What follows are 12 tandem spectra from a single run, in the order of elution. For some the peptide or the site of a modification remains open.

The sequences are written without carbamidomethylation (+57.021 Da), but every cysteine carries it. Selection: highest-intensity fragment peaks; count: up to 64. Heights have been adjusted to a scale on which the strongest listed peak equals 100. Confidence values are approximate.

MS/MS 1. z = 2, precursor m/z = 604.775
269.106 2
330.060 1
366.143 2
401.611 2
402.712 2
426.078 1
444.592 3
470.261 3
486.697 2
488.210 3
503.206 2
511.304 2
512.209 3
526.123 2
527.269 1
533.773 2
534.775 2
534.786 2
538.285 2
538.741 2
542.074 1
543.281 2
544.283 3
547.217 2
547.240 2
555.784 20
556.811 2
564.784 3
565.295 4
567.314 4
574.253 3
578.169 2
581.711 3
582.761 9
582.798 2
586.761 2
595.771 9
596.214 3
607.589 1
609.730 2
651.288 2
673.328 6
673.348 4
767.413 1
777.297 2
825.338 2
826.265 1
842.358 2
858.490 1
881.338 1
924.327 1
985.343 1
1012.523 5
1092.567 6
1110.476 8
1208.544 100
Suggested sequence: TPRT[+79.9663]PASQDR
Reliability: 0.35
Alternative assignments: T[+79.9663]PRTPASQDR - 0.25
The peaks do not settle the modification site.
Precursor neutral mass: 1207.535 Da
Annotated peaks (top candidate):
269.106 2 ?
330.060 1 ?
366.143 2 ?
401.611 2 ?
402.712 2 ?
426.078 1 ?
444.592 3 ?
470.261 3 ?
486.697 2 ?
488.210 3 y4-NH3
503.206 2 ?
511.304 2 ?
512.209 3 ?
526.123 2 ?
527.269 1 ?
533.773 2 ?
534.775 2 ?
534.786 2 ?
538.285 2 ?
538.741 2 ?
542.074 1 ?
543.281 2 ?
544.283 3 ?
547.217 2 ?
547.240 2 ?
555.784 20 precursor-H3PO4++
556.811 2 ?
564.784 3 ?
565.295 4 ?
567.314 4 ?
574.253 3 ?
578.169 2 ?
581.711 3 ?
582.761 9 ?
582.798 2 ?
586.761 2 ?
595.771 9 precursor-H2O++
596.214 3 ?
607.589 1 ?
609.730 2 ?
651.288 2 ?
673.328 6 y6
673.348 4 ?
767.413 1 ?
777.297 2 ?
825.338 2 ?
826.265 1 ?
842.358 2 ?
858.490 1 ?
881.338 1 ?
924.327 1 ?
985.343 1 ?
1012.523 5 ?
1092.567 6 ?
1110.476 8 ?
1208.544 100 precursor

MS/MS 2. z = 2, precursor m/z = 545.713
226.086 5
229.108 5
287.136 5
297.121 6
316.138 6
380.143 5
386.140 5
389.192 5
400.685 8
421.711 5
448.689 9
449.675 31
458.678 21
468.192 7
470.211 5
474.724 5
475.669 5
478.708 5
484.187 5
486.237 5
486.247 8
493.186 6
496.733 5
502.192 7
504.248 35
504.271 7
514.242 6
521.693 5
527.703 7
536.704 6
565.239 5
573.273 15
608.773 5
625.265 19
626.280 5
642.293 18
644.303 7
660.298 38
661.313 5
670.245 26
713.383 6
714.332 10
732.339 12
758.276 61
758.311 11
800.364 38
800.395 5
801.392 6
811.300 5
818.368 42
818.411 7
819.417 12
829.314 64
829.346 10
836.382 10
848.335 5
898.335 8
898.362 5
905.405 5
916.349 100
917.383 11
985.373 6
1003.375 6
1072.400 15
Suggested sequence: SSSASS[+79.9663]PEMK
Reliability: 0.98
Share of listed intensity explained: 55%; Species: Homo sapiens; Precursor neutral mass: 1089.411 Da
Annotated peaks:
226.086 5 ?
229.108 5 ?
287.136 5 y5-H3PO4++
297.121 6 ?
316.138 6 ?
380.143 5 ?
386.140 5 ?
389.192 5 ?
400.685 8 ?
421.711 5 ?
448.689 9 ?
449.675 31 y8-H2O++
458.678 21 y8++
468.192 7 ?
470.211 5 ?
474.724 5 ?
475.669 5 ?
478.708 5 ?
484.187 5 ?
486.237 5 y4-H2O
486.247 8 ?
493.186 6 y9-H2O++
496.733 5 ?
502.192 7 y9++
504.248 35 y4
504.271 7 ?
514.242 6 ?
521.693 5 ?
527.703 7 ?
536.704 6 precursor-H2O++
565.239 5 ?
573.273 15 y5-H3PO4
608.773 5 ?
625.265 19 ?
626.280 5 ?
642.293 18 ?
644.303 7 ?
660.298 38 y6-H3PO4
661.313 5 ?
670.245 26 ?
713.383 6 ?
714.332 10 ?
732.339 12 ?
758.276 61 y6
758.311 11 ?
800.364 38 ?
800.395 5 ?
801.392 6 ?
811.300 5 y7-H2O
818.368 42 y8-H3PO4
818.411 7 ?
819.417 12 ?
829.314 64 y7
829.346 10 ?
836.382 10 ?
848.335 5 ?
898.335 8 y8-H2O
898.362 5 ?
905.405 5 y9-H3PO4
916.349 100 y8
917.383 11 ?
985.373 6 y9-H2O
1003.375 6 y9
1072.400 15 ?

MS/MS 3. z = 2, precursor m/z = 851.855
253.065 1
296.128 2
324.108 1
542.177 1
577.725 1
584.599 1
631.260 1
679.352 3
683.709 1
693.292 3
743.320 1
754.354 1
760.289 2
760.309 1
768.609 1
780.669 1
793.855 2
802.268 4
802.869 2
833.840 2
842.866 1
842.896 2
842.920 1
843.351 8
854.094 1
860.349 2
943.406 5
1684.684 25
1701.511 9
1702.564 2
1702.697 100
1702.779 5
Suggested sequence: ESTPSEEPS[+79.9663]PPHNSK
Reliability: 0.90
Share of listed intensity explained: 64%; Species: Homo sapiens; Precursor neutral mass: 1701.695 Da
Annotated peaks:
253.065 1 ?
296.128 2 ?
324.108 1 ?
542.177 1 ?
577.725 1 ?
584.599 1 ?
631.260 1 b6
679.352 3 y6
683.709 1 ?
693.292 3 y12++
743.320 1 ?
754.354 1 ?
760.289 2 ?
760.309 1 b7
768.609 1 ?
780.669 1 ?
793.855 2 ?
802.268 4 ?
802.869 2 precursor-H3PO4++
833.840 2 ?
842.866 1 ?
842.896 2 ?
842.920 1 ?
843.351 8 precursor-NH3++
854.094 1 ?
860.349 2 ?
943.406 5 y8
1684.684 25 ?
1701.511 9 ?
1702.564 2 ?
1702.697 100 precursor
1702.779 5 ?

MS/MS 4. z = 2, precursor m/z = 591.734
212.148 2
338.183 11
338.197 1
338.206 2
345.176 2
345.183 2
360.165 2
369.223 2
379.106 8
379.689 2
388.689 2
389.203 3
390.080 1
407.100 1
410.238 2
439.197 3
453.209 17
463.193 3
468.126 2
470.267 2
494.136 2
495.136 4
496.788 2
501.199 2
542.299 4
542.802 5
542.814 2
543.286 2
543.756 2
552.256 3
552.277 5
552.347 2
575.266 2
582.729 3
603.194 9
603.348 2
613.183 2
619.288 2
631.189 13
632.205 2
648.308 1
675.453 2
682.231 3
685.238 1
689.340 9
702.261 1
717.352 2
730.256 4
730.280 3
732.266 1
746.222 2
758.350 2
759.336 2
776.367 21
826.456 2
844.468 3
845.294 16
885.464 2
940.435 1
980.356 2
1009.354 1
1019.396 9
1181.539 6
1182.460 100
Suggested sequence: YY[+79.9663]SHVDYR
Reliability: 0.75
Alternative assignments: Y[+79.9663]YSHVDYR - 0.25
The peaks do not settle the modification site.
Species: Homo sapiens; Precursor neutral mass: 1181.453 Da
Annotated peaks (top candidate):
212.148 2 ?
338.183 11 y2
338.197 1 ?
338.206 2 ?
345.176 2 y5++
345.183 2 ?
360.165 2 ?
369.223 2 ?
379.106 8 a2
379.689 2 y6-H2O++
388.689 2 y6++
389.203 3 ?
390.080 1 ?
407.100 1 b2
410.238 2 ?
439.197 3 ?
453.209 17 y3
463.193 3 ?
468.126 2 int Y[+79.9663]SH
470.267 2 ?
494.136 2 b3
495.136 4 ?
496.788 2 ?
501.199 2 y7-H2O++
542.299 4 ?
542.802 5 ?
542.814 2 ?
543.286 2 ?
543.756 2 ?
552.256 3 ?
552.277 5 y4
552.347 2 ?
575.266 2 ?
582.729 3 precursor-H2O++
603.194 9 a4
603.348 2 ?
613.183 2 b4-H2O
619.288 2 ?
631.189 13 b4
632.205 2 ?
648.308 1 ?
675.453 2 ?
682.231 3 ?
685.238 1 ?
689.340 9 y5
702.261 1 a5
717.352 2 ?
730.256 4 b5
730.280 3 ?
732.266 1 ?
746.222 2 ?
758.350 2 y6-H2O
759.336 2 y6-NH3
776.367 21 y6
826.456 2 ?
844.468 3 ?
845.294 16 b6
885.464 2 ?
940.435 1 ?
980.356 2 ?
1009.354 1 ?
1019.396 9 y7
1181.539 6 ?
1182.460 100 precursor

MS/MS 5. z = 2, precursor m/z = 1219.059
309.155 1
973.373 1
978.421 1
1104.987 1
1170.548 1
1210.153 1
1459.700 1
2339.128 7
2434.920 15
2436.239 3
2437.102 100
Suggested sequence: TKPTQAAGPSS[+79.9663]PQKPPT[+79.9663]PEETK
Reliability: 0.25
Alternative assignments: TKPTQAAGPSS[+79.9663]PQKPPTPEET[+79.9663]K - 0.10; T[+79.9663]KPTQAAGPSSPQKPPT[+79.9663]PEETK - 0.10; TKPTQAAGPS[+79.9663]SPQKPPT[+79.9663]PEETK - 0.05
The peaks do not settle the modification site.
Precursor neutral mass: 2436.103 Da
Annotated peaks (top candidate):
309.155 1 ?
973.373 1 ?
978.421 1 y8
1104.987 1 ?
1170.548 1 ?
1210.153 1 ?
1459.700 1 b14
2339.128 7 ?
2434.920 15 ?
2436.239 3 ?
2437.102 100 precursor

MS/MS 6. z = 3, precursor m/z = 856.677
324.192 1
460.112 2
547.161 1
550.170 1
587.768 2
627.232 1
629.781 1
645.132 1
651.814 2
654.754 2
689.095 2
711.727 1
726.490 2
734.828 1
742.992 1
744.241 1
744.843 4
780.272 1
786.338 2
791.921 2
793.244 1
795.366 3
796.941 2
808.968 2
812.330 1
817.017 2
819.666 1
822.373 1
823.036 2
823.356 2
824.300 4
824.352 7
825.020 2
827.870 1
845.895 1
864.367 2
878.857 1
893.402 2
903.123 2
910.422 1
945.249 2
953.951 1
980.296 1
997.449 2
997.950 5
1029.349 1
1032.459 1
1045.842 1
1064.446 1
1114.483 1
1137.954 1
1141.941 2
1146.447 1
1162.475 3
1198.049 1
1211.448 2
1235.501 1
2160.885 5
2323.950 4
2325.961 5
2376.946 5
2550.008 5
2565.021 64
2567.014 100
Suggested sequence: DEYS[+79.9663]SSETTGEKPEQNDDDTIK
Reliability: 0.70
Alternative assignments: DEY[+79.9663]SSSETTGEKPEQNDDDTIK - 0.05; DEYSS[+79.9663]SETTGEKPEQNDDDTIK - 0.05
The peaks do not settle the modification site.
Species: Homo sapiens; Precursor neutral mass: 2567.009 Da
Annotated peaks (top candidate):
324.192 1 ?
460.112 2 ?
547.161 1 ?
550.170 1 ?
587.768 2 y10++
627.232 1 ?
629.781 1 ?
645.132 1 ?
651.814 2 y11++
654.754 2 ?
689.095 2 ?
711.727 1 ?
726.490 2 ?
734.828 1 ?
742.992 1 ?
744.241 1 ?
744.843 4 y13++
780.272 1 b7-H3PO4
786.338 2 ?
791.921 2 ?
793.244 1 ?
795.366 3 y14++
796.941 2 ?
808.968 2 ?
812.330 1 ?
817.017 2 ?
819.666 1 ?
822.373 1 ?
823.036 2 ?
823.356 2 ?
824.300 4 ?
824.352 7 ?
825.020 2 ?
827.870 1 ?
845.895 1 y15++
864.367 2 ?
878.857 1 ?
893.402 2 ?
903.123 2 ?
910.422 1 y16++
945.249 2 ?
953.951 1 ?
980.296 1 ?
997.449 2 y18++
997.950 5 ?
1029.349 1 ?
1032.459 1 ?
1045.842 1 ?
1064.446 1 ?
1114.483 1 ?
1137.954 1 ?
1141.941 2 ?
1146.447 1 ?
1162.475 3 y20++
1198.049 1 ?
1211.448 2 b21++
1235.501 1 ?
2160.885 5 y19
2323.950 4 y20
2325.961 5 ?
2376.946 5 ?
2550.008 5 ?
2565.021 64 ?
2567.014 100 ?

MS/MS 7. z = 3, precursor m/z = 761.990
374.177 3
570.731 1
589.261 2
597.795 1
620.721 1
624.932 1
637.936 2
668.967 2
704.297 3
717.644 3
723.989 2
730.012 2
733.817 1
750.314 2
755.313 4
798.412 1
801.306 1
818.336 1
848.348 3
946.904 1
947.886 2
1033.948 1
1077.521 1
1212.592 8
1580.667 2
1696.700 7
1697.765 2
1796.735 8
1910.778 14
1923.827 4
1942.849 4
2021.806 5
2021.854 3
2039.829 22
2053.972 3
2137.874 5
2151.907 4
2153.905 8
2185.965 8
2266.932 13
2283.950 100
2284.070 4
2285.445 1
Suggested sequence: MLENTDNSS[+79.9663]PSTEHSQGLEK
Reliability: 0.65
Alternative assignments: MLENTDNS[+79.9663]SPSTEHSQGLEK - 0.15; MLENTDNSSPS[+79.9663]TEHSQGLEK - 0.05
The peaks do not settle the modification site.
Species: Homo sapiens; Precursor neutral mass: 2282.948 Da
Annotated peaks (top candidate):
374.177 3 b3
570.731 1 ?
589.261 2 b5
597.795 1 y11-H2O++
620.721 1 ?
624.932 1 ?
637.936 2 ?
668.967 2 ?
704.297 3 b6
717.644 3 ?
723.989 2 ?
730.012 2 ?
733.817 1 y13++
750.314 2 ?
755.313 4 ?
798.412 1 y7
801.306 1 b7-NH3
818.336 1 b7
848.348 3 y15++
946.904 1 y17-H2O++
947.886 2 ?
1033.948 1 ?
1077.521 1 ?
1212.592 8 y11
1580.667 2 y14
1696.700 7 ?
1697.765 2 ?
1796.735 8 y16
1910.778 14 y17
1923.827 4 ?
1942.849 4 ?
2021.806 5 y18-H2O
2021.854 3 ?
2039.829 22 y18
2053.972 3 ?
2137.874 5 b19
2151.907 4 ?
2153.905 8 ?
2185.965 8 ?
2266.932 13 ?
2283.950 100 precursor
2284.070 4 ?
2285.445 1 ?

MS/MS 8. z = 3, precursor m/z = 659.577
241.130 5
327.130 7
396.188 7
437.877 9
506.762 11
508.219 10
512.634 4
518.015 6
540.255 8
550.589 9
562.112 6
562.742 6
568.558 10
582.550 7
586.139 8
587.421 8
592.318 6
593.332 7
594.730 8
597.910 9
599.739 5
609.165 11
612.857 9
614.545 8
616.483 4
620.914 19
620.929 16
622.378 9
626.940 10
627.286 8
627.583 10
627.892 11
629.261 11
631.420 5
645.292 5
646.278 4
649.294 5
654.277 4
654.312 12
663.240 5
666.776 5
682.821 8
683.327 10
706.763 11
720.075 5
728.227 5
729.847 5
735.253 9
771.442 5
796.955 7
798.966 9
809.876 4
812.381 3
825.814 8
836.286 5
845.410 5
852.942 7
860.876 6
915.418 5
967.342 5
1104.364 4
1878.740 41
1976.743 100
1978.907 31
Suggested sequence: DLTHSDS[+79.9663]ESS[+79.9663]LHMSDR
Reliability: 0.25
Alternative assignments: DLTHSDS[+79.9663]ES[+79.9663]SLHMSDR - 0.15; DLTHS[+79.9663]DSESS[+79.9663]LHMSDR - 0.10; DLTHSDSES[+79.9663]S[+79.9663]LHMSDR - 0.10
The peaks do not settle the modification site.
Precursor neutral mass: 1975.709 Da
Annotated peaks (top candidate):
241.130 5 ?
327.130 7 ?
396.188 7 ?
437.877 9 ?
506.762 11 ?
508.219 10 y4
512.634 4 ?
518.015 6 ?
540.255 8 ?
550.589 9 ?
562.112 6 ?
562.742 6 ?
568.558 10 ?
582.550 7 ?
586.139 8 ?
587.421 8 ?
592.318 6 ?
593.332 7 ?
594.730 8 ?
597.910 9 ?
599.739 5 ?
609.165 11 ?
612.857 9 ?
614.545 8 ?
616.483 4 ?
620.914 19 ?
620.929 16 ?
622.378 9 ?
626.940 10 ?
627.286 8 ?
627.583 10 ?
627.892 11 ?
629.261 11 ?
631.420 5 ?
645.292 5 ?
646.278 4 ?
649.294 5 ?
654.277 4 ?
654.312 12 ?
663.240 5 y11-H3PO4++
666.776 5 ?
682.821 8 ?
683.327 10 ?
706.763 11 y12-H3PO4++
720.075 5 ?
728.227 5 ?
729.847 5 ?
735.253 9 b12++
771.442 5 ?
796.955 7 ?
798.966 9 ?
809.876 4 ?
812.381 3 ?
825.814 8 y14-H3PO4++
836.286 5 b7
845.410 5 ?
852.942 7 ?
860.876 6 ?
915.418 5 ?
967.342 5 ?
1104.364 4 ?
1878.740 41 ?
1976.743 100 ?
1978.907 31 ?

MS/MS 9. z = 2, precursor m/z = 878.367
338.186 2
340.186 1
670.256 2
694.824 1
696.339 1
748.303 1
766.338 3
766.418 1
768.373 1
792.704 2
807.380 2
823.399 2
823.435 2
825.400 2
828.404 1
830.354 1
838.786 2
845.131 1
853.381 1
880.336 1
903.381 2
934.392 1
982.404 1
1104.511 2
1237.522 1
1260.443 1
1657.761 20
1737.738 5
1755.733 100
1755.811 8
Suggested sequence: HTSGNNLVS[+79.9663]PDTDYR
Reliability: 0.40
Alternative assignments: HTS[+79.9663]GNNLVSPDTDYR - 0.25; HT[+79.9663]SGNNLVSPDTDYR - 0.25
The peaks do not settle the modification site.
Species: Homo sapiens; Precursor neutral mass: 1754.719 Da
Annotated peaks (top candidate):
338.186 2 y2
340.186 1 ?
670.256 2 ?
694.824 1 ?
696.339 1 ?
748.303 1 ?
766.338 3 y6
766.418 1 ?
768.373 1 ?
792.704 2 ?
807.380 2 ?
823.399 2 b8
823.435 2 ?
825.400 2 ?
828.404 1 ?
830.354 1 ?
838.786 2 ?
845.131 1 ?
853.381 1 ?
880.336 1 ?
903.381 2 ?
934.392 1 ?
982.404 1 ?
1104.511 2 b11-H3PO4
1237.522 1 ?
1260.443 1 ?
1657.761 20 ?
1737.738 5 ?
1755.733 100 precursor
1755.811 8 ?

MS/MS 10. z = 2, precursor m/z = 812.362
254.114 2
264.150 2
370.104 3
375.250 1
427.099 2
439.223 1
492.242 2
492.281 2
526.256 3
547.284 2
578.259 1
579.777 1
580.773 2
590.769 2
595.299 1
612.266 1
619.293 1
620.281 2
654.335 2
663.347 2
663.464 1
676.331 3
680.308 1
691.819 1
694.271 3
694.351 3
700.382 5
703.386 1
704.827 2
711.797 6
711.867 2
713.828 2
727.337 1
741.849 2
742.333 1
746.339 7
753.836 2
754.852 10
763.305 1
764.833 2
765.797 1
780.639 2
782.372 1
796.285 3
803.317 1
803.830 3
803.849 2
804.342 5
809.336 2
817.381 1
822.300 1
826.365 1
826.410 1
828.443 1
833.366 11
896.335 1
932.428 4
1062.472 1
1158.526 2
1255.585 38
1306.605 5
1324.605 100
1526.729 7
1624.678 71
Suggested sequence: ISDQNAS[+79.9663]GAPPMTVR
Reliability: 0.60
Precursor neutral mass: 1622.709 Da
Annotated peaks:
254.114 2 ?
264.150 2 ?
370.104 3 ?
375.250 1 ?
427.099 2 ?
439.223 1 ?
492.242 2 ?
492.281 2 ?
526.256 3 ?
547.284 2 ?
578.259 1 ?
579.777 1 ?
580.773 2 ?
590.769 2 y11++
595.299 1 ?
612.266 1 b6-NH3
619.293 1 ?
620.281 2 ?
654.335 2 ?
663.347 2 ?
663.464 1 ?
676.331 3 ?
680.308 1 ?
691.819 1 ?
694.271 3 ?
694.351 3 ?
700.382 5 y6
703.386 1 ?
704.827 2 ?
711.797 6 ?
711.867 2 ?
713.828 2 ?
727.337 1 ?
741.849 2 ?
742.333 1 ?
746.339 7 ?
753.836 2 ?
754.852 10 ?
763.305 1 ?
764.833 2 ?
765.797 1 ?
780.639 2 ?
782.372 1 ?
796.285 3 b7
803.317 1 ?
803.830 3 ?
803.849 2 precursor-NH3++
804.342 5 ?
809.336 2 ?
817.381 1 ?
822.300 1 ?
826.365 1 b9-H3PO4
826.410 1 ?
828.443 1 y8
833.366 11 ?
896.335 1 ?
932.428 4 ?
1062.472 1 ?
1158.526 2 ?
1255.585 38 ?
1306.605 5 ?
1324.605 100 ?
1526.729 7 ?
1624.678 71 ?

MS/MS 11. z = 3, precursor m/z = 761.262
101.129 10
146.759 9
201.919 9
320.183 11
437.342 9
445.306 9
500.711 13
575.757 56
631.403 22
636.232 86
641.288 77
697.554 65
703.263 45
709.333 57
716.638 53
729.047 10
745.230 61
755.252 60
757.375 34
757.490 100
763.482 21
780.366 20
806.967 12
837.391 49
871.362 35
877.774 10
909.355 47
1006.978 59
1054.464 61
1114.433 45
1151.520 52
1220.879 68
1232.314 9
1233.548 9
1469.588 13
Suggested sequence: GKHSLDSDEEEDDDDGGS[+79.9663]S[+79.9663]K
Reliability: 0.30
Alternative assignments: GKHSLDS[+79.9663]DEEEDDDDGGSS[+79.9663]K - 0.10; GKHS[+79.9663]LDSDEEEDDDDGGSS[+79.9663]K - 0.05; GKHS[+79.9663]LDS[+79.9663]DEEEDDDDGGSSK - 0.05
The peaks do not settle the modification site.
Precursor neutral mass: 2280.764 Da
Annotated peaks (top candidate):
101.129 10 ?
146.759 9 ?
201.919 9 ?
320.183 11 ?
437.342 9 ?
445.306 9 ?
500.711 13 ?
575.757 56 ?
631.403 22 ?
636.232 86 ?
641.288 77 ?
697.554 65 ?
703.263 45 ?
709.333 57 ?
716.638 53 ?
729.047 10 ?
745.230 61 ?
755.252 60 precursor-H2O+++
757.375 34 ?
757.490 100 ?
763.482 21 ?
780.366 20 ?
806.967 12 ?
837.391 49 ?
871.362 35 ?
877.774 10 ?
909.355 47 ?
1006.978 59 ?
1054.464 61 ?
1114.433 45 ?
1151.520 52 ?
1220.879 68 ?
1232.314 9 ?
1233.548 9 ?
1469.588 13 ?

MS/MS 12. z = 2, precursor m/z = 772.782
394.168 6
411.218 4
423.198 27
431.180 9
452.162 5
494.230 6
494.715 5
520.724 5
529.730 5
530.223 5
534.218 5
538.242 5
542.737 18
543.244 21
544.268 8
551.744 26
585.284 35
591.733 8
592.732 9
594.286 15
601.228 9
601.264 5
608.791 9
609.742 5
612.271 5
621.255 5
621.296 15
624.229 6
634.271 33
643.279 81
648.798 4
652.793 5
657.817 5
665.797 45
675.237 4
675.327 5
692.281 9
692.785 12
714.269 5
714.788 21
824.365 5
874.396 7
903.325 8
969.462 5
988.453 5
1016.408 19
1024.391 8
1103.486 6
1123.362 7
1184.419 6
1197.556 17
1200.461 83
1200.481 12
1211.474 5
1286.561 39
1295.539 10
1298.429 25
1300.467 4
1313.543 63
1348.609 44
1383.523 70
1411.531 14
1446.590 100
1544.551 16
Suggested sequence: VHGEPTS[+79.9663]DLS[+79.9663]DID
Reliability: 0.95
Share of listed intensity explained: 34%; Species: Homo sapiens; Precursor neutral mass: 1543.549 Da
Annotated peaks:
394.168 6 ?
411.218 4 ?
423.198 27 b4
431.180 9 y4-H3PO4
452.162 5 b8++
494.230 6 ?
494.715 5 ?
520.724 5 ?
529.730 5 ?
530.223 5 ?
534.218 5 ?
538.242 5 ?
542.737 18 ?
543.244 21 ?
544.268 8 y5-H3PO4
551.744 26 ?
585.284 35 ?
591.733 8 ?
592.732 9 ?
594.286 15 ?
601.228 9 ?
601.264 5 ?
608.791 9 ?
609.742 5 ?
612.271 5 ?
621.255 5 ?
621.296 15 b6
624.229 6 y5-H2O
634.271 33 ?
643.279 81 ?
648.798 4 ?
652.793 5 ?
657.817 5 ?
665.797 45 ?
675.237 4 ?
675.327 5 ?
692.281 9 ?
692.785 12 ?
714.269 5 ?
714.788 21 ?
824.365 5 ?
874.396 7 ?
903.325 8 b8
969.462 5 ?
988.453 5 ?
1016.408 19 b9
1024.391 8 y9-H3PO4
1103.486 6 ?
1123.362 7 ?
1184.419 6 ?
1197.556 17 ?
1200.461 83 b11-H3PO4
1200.481 12 ?
1211.474 5 ?
1286.561 39 ?
1295.539 10 ?
1298.429 25 b11
1300.467 4 ?
1313.543 63 b12-H3PO4
1348.609 44 ?
1383.523 70 a12
1411.531 14 b12
1446.590 100 ?
1544.551 16 precursor

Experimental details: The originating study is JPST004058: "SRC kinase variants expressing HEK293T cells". The biological source of the sample is Homo sapiens. The sample was digested using trypsin.